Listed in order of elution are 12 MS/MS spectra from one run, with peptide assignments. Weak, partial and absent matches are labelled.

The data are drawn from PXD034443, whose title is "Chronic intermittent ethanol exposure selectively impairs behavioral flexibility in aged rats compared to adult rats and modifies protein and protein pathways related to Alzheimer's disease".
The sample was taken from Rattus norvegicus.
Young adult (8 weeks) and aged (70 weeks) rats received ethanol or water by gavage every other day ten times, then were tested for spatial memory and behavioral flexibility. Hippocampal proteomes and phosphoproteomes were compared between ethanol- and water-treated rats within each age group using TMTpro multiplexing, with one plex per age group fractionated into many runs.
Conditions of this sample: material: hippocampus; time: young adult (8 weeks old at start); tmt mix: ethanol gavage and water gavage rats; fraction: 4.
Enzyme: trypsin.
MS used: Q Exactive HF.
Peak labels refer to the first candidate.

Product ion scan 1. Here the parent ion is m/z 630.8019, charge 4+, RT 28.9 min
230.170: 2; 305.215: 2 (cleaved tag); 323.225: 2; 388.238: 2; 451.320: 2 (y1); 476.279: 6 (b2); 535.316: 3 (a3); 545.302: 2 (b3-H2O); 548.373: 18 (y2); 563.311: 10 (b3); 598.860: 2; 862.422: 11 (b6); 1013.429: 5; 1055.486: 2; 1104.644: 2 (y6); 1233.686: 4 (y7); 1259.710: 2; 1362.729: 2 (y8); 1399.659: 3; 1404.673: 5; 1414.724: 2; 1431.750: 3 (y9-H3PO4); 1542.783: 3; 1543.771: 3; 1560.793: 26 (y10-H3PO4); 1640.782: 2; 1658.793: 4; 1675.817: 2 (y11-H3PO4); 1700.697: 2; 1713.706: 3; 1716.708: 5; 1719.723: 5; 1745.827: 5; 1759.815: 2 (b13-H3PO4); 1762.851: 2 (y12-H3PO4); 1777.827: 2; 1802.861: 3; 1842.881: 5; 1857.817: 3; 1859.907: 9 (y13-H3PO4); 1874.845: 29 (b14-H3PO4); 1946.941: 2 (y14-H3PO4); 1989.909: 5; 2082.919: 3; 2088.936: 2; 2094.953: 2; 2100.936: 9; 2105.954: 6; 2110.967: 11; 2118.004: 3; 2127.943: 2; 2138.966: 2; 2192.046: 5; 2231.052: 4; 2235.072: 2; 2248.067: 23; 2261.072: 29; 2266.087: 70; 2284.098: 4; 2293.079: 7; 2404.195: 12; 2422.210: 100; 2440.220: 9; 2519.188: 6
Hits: {"[TMTpro]-GNSPSDES[Phospho]EERERDPK[TMTpro]": 0.90}
Modifications: a TMTpro tag on the N-terminus, phosphorylation on S8 and a TMTpro tag on K16
Neutral mass: 2519.178 Da
Residues the ladder does not order: G1-N2, P4-D6, E7-S8, R11-D14

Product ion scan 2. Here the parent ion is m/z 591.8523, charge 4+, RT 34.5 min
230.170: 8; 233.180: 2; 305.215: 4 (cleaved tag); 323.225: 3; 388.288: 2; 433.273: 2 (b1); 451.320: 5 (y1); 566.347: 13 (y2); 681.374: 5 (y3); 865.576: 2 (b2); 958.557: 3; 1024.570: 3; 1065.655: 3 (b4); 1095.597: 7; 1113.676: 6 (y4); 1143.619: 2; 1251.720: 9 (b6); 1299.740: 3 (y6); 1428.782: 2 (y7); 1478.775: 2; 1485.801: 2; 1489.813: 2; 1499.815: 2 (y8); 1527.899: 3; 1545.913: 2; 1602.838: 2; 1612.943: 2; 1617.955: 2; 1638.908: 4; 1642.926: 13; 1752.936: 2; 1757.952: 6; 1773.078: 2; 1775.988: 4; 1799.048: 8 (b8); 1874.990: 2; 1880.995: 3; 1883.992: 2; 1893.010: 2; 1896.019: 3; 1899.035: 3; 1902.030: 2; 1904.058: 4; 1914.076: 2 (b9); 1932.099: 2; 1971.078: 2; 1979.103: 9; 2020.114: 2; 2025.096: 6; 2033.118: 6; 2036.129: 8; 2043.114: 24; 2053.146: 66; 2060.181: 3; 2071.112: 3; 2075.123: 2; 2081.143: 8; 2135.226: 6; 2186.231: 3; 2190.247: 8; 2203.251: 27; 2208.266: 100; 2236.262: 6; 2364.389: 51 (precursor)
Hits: {"[TMTpro]-QK[TMTpro]AEADK[TMTpro]N[Deamidated]DK[TMTpro]": 0.90}
Modifications: a TMTpro tag on the N-terminus, a TMTpro tag on K2, a TMTpro tag on K7, deamidation on N8 and a TMTpro tag on K10
Neutral mass: 2363.380 Da
Residues the ladder does not order: A5-D6

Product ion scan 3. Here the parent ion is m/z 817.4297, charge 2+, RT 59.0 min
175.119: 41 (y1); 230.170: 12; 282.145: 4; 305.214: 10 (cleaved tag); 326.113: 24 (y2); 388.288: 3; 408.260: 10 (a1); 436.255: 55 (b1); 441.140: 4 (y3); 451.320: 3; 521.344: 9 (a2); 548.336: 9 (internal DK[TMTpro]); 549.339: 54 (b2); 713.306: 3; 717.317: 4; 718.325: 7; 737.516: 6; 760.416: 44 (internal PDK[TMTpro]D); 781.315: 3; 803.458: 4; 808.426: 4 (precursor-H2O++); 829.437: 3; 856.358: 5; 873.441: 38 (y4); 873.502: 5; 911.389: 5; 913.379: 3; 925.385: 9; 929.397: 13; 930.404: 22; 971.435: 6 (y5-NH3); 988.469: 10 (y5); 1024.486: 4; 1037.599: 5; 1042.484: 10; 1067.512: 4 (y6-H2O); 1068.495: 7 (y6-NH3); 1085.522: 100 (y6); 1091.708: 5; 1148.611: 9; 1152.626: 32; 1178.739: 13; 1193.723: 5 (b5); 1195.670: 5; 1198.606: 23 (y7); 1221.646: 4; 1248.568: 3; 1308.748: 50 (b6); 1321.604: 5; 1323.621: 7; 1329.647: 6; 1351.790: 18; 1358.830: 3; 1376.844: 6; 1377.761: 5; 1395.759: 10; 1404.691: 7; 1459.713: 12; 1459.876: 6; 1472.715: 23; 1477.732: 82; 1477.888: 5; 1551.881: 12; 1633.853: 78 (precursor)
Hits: {"[TMTpro]-MLPDK[TMTpro]DC[Trioxidation]R": 0.90}
Modifications: a TMTpro tag on the N-terminus, a TMTpro tag on K5 and trioxidation on C7
Neutral mass: 1632.845 Da
Residues the ladder does not order: none

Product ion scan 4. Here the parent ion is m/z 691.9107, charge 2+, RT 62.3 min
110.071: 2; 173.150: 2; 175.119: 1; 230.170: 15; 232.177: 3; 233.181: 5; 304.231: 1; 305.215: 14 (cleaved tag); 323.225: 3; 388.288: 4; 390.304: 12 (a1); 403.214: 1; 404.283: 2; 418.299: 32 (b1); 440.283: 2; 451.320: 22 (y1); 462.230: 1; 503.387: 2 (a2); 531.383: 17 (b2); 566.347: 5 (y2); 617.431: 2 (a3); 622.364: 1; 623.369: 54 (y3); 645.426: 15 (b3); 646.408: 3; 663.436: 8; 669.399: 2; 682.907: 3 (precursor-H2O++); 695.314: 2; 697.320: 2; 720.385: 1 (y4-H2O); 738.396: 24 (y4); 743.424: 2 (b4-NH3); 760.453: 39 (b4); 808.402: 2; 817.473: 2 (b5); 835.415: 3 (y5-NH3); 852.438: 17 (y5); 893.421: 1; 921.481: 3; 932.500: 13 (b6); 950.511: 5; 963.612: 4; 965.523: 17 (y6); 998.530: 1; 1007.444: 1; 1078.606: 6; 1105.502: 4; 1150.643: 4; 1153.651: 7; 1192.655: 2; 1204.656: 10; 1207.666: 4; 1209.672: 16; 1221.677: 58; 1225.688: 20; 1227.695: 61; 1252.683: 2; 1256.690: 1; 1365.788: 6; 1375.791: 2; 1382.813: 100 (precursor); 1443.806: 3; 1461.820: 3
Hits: {"[TMTpro]-LLNN[Deamidated]GDK[TMTpro]": 0.99}
Modifications: a TMTpro tag on the N-terminus, deamidation on N4 and a TMTpro tag on K7
Neutral mass: 1381.807 Da
Residues the ladder does not order: none

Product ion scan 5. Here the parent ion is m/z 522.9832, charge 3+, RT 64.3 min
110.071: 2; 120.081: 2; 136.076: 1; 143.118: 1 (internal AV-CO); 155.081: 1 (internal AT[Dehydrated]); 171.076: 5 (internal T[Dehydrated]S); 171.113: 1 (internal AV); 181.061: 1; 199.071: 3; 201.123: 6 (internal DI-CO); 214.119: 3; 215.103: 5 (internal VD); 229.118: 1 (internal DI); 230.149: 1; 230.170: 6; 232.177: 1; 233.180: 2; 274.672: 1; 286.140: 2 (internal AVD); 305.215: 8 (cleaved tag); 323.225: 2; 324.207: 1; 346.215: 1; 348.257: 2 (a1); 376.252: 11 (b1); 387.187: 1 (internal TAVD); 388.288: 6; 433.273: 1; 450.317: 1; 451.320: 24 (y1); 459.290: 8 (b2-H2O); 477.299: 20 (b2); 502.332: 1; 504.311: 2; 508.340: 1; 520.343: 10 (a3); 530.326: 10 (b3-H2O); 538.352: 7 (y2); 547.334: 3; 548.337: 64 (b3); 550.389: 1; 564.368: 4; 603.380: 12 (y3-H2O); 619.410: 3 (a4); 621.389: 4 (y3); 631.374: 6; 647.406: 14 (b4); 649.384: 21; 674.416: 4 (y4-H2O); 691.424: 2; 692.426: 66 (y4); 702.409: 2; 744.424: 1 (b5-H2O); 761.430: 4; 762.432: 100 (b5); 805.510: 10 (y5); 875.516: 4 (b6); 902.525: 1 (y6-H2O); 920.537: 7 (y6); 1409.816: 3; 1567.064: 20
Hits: {"[TMTpro]-ATAVDIAT[Dehydrated]SK[TMTpro]": 0.55, "[TMTpro]-ATAVDIATS[Dehydrated]K[TMTpro]": 0.35}
The doubt is over which residue is modified.
Neutral mass: 1565.928 Da

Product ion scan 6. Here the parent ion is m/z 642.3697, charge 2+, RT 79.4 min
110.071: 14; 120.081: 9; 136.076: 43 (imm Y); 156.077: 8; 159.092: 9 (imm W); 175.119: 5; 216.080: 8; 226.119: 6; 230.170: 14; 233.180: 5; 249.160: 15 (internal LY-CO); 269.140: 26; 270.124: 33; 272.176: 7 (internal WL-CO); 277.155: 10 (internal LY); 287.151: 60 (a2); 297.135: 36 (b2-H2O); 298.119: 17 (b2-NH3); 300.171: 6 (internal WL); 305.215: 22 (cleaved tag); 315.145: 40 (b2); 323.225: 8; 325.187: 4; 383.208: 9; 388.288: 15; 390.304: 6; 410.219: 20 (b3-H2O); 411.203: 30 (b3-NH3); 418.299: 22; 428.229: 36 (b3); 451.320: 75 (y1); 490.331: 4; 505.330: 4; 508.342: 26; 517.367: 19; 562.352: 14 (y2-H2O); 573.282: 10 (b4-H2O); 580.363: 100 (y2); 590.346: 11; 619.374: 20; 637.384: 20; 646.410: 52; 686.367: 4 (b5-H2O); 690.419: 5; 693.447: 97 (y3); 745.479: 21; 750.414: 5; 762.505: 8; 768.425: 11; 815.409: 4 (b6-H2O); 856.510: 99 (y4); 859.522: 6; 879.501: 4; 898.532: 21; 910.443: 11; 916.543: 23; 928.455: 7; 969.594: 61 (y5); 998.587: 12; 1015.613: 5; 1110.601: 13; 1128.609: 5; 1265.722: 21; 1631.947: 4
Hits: {"QWLYLEK[TMTpro]": 0.99}
Modifications: a TMTpro tag on K7
Neutral mass: 1282.725 Da
Residues the ladder does not order: Q1-W2

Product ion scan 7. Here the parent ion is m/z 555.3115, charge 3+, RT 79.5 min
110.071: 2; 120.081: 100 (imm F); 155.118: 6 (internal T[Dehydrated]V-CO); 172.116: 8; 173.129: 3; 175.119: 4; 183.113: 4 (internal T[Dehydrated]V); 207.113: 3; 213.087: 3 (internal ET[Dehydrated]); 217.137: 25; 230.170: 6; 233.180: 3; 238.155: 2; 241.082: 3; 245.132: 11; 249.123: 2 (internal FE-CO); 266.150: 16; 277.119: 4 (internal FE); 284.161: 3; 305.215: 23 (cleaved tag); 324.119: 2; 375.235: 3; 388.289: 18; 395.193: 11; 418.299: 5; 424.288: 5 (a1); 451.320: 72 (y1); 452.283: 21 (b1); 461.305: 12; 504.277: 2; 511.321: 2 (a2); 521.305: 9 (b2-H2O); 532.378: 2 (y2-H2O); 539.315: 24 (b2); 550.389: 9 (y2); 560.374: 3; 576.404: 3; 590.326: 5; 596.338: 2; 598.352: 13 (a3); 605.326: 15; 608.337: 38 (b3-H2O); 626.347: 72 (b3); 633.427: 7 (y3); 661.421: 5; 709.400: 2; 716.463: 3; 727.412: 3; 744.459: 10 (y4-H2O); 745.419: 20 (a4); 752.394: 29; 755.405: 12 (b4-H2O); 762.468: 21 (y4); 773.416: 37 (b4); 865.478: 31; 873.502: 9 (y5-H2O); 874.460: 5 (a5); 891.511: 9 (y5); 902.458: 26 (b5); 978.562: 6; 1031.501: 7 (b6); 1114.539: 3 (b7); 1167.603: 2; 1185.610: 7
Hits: {"[TMTpro]-FSSFEET[Dehydrated]VK[TMTpro]": 0.90}
Modifications: a TMTpro tag on the N-terminus, dehydration on T7 and a TMTpro tag on K9
Neutral mass: 1662.913 Da
Residues the ladder does not order: none

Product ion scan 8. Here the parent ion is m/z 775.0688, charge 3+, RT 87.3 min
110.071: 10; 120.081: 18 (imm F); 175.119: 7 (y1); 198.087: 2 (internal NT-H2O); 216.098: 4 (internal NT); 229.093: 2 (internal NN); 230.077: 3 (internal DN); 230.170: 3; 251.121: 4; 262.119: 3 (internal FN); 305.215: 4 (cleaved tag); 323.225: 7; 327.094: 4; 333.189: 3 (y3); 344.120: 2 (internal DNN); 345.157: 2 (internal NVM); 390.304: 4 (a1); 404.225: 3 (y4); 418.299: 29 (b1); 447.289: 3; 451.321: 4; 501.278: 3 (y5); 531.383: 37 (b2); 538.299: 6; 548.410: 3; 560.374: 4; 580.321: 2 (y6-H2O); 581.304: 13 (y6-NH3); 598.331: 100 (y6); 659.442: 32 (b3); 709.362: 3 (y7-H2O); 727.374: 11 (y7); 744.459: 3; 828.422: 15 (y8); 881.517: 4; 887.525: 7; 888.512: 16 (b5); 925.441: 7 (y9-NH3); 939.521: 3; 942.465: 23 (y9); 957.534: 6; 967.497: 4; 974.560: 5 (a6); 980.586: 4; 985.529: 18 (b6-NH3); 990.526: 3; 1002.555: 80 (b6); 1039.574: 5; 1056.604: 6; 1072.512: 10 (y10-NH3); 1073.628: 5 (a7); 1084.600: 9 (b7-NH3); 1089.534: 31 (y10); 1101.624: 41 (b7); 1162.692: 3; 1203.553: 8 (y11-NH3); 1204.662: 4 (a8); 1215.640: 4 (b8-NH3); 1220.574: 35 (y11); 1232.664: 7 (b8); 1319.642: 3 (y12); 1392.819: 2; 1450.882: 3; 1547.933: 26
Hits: {"[TMTpro]-LLQDNNVMFNTEPPAGTR selected as M+2": 0.99}
Modifications: a TMTpro tag on the N-terminus
Neutral mass: 2322.185 Da (M+2 peak)
Residues the ladder does not order: D4-N5, G16-T17

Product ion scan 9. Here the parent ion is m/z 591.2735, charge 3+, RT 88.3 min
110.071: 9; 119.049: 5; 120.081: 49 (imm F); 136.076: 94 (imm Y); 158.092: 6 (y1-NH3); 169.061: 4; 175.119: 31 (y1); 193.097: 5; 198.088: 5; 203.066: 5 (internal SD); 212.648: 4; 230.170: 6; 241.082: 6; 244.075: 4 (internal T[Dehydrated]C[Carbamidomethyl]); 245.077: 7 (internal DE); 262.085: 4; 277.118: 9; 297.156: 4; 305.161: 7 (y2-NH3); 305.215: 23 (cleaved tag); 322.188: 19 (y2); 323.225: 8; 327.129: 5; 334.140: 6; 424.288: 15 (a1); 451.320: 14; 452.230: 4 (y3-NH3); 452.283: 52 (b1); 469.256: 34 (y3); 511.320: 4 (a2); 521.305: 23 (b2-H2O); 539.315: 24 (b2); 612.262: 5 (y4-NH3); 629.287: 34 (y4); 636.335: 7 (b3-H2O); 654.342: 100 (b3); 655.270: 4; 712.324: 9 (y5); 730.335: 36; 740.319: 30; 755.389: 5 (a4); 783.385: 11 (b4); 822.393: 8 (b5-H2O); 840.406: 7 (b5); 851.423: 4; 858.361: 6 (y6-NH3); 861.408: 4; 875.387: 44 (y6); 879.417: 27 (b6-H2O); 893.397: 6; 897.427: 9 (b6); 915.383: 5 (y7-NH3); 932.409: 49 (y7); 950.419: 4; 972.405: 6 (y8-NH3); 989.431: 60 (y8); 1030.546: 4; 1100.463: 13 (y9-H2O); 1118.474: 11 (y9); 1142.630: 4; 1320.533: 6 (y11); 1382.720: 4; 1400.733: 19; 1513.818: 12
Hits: {"[TMTpro]-FSDEGGYT[Dehydrated]C[Carbamidomethyl]FFR": 0.45}
Neutral mass: 1770.799 Da

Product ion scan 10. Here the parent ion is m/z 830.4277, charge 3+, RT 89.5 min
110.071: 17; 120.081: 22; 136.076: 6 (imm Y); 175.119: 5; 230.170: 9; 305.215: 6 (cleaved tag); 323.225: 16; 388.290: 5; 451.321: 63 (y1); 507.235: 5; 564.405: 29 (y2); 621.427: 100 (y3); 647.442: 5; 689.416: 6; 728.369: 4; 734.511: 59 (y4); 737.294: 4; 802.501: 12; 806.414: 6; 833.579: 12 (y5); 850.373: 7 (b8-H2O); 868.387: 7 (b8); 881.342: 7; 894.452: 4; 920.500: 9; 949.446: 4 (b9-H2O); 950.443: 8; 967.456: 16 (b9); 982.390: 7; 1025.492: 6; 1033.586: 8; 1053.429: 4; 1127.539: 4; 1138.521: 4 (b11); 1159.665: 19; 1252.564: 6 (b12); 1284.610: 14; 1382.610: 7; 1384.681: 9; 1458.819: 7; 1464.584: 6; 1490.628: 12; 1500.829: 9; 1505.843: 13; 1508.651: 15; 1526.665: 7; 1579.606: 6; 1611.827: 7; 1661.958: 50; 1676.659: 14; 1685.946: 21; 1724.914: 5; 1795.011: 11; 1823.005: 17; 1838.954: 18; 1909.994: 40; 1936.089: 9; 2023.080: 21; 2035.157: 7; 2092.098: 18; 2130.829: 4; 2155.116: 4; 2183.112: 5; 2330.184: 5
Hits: {"LTGSYNTMVGNNEGSMVLGLK[TMTpro]": 0.90}
Modifications: a TMTpro tag on K21
Neutral mass: 2488.261 Da
Residues the ladder does not order: L1-M8, G10-N11, E13-M16

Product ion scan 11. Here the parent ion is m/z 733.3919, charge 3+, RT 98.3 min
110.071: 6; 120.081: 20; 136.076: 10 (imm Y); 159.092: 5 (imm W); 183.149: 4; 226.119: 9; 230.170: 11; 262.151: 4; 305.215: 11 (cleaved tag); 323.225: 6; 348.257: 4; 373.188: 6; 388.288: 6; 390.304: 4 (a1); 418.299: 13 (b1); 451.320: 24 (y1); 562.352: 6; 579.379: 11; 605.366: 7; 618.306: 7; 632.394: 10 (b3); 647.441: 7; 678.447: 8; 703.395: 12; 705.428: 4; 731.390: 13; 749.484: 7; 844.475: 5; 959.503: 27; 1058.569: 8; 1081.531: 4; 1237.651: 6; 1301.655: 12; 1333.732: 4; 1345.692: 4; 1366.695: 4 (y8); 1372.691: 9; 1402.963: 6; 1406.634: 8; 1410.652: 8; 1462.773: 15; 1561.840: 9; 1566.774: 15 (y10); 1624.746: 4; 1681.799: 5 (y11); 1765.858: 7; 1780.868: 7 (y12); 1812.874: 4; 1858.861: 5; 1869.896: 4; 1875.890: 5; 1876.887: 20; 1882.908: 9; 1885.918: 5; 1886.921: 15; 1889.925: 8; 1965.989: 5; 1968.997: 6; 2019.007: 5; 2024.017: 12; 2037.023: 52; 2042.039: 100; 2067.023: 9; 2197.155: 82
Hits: {"[TMTpro]-LVDAEELNYWTSK[TMTpro] + a sodium ion in place of a proton (+21.982 Da) (site open)": 0.30}
Neutral mass: 2197.154 Da

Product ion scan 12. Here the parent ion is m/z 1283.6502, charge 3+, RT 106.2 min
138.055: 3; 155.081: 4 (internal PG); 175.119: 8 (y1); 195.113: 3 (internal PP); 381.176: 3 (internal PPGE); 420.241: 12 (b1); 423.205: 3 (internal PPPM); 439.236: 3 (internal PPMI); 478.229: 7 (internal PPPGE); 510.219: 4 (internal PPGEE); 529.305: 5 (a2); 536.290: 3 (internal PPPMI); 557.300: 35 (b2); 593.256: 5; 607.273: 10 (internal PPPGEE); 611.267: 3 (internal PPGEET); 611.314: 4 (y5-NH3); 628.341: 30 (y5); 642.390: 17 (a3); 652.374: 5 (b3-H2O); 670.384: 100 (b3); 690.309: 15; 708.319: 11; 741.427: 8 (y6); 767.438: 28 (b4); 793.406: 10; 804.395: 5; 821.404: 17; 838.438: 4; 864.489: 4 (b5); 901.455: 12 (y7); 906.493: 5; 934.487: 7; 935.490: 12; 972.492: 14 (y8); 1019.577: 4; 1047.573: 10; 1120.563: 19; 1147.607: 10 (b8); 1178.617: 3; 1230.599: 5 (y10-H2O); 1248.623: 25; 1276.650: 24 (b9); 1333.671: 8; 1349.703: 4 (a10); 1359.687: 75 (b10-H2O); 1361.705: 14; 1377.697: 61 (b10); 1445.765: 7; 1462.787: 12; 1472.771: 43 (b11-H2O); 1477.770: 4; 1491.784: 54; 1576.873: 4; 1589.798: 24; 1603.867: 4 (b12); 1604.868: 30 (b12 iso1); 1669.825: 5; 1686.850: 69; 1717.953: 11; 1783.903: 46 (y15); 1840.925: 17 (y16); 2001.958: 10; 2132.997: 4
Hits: {"[TMTpro]-DHLPPPGEETLILMC[Carbamidomethyl]GPPPMIQ[Deamidated]FAC[Carbamidomethyl]LPNLER selected as M+1": 0.90}
Modifications: a TMTpro tag on the N-terminus, carbamidomethylation on C15, deamidation on Q22 and carbamidomethylation on C25
Neutral mass: 3847.929 Da (M+1 peak)
Residues the ladder does not order: P6-E8, L13-C15, P17-F23, P27-E30